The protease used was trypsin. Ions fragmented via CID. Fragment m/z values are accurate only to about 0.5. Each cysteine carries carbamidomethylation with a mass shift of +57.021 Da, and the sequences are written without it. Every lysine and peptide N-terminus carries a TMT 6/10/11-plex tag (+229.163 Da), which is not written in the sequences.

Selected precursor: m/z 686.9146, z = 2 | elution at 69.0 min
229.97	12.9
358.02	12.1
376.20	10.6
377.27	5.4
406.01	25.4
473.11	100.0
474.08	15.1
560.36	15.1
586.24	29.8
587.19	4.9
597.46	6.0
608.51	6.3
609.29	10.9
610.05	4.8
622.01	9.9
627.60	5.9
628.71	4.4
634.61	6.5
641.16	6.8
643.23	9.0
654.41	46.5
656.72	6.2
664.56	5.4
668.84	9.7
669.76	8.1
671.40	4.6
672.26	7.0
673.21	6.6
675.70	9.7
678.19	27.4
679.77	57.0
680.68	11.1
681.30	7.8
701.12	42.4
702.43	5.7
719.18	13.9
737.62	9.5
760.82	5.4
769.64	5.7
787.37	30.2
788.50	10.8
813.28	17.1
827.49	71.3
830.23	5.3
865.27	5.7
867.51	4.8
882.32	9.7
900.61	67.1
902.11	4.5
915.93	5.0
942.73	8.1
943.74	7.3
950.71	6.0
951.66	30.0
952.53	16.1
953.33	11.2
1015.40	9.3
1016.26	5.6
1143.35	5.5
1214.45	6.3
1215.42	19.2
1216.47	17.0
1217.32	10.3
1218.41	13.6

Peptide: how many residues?
Residues: 9.

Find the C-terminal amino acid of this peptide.
That is lysine (K).

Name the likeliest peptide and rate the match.
QDIGGLSPK
ID confidence: 99%

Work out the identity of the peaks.
376.20,y1
560.36,y3
787.37,y6
900.61,y7
1015.40,y8
358.02,b1
586.24,b3
643.23,b4
813.28,b6
672.26,a5
473.11,b2 or y2
882.32,b7-H2O or y7-H2O
587.19,b3+i
788.50,y6+i
1016.26,y8+i

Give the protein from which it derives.
Gamma-aminobutyric acid receptor subunit alpha-3 (GABRA3, P34903, Homo sapiens), residues 43 to 51; number of other genes with the same peptide: 1.

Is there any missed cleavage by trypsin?
None.

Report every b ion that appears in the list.
b1, b3, b4 and b6.

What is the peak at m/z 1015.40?
The peak at m/z 1015.40 is assigned to y8, which represents the last 8 residues (DIGGLSPK), charge 1+.